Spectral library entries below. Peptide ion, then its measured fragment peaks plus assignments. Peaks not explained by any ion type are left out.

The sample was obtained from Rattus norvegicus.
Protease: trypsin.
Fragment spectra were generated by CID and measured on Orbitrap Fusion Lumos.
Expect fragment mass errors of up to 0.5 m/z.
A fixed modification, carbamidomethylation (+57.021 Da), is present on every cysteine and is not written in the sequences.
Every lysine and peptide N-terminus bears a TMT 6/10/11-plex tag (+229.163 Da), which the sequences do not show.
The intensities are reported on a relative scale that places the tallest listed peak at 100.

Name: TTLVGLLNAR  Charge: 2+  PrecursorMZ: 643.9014
634.8   100% parent-H2O²⁺
742.5   32% y7
545.3   27% b3
814.4   21% b6
956.5   17% y9
927.6   14% b7
1041.7   11% b8
1112.6   11% b9
586.4   10% y5
ID confidence: very strong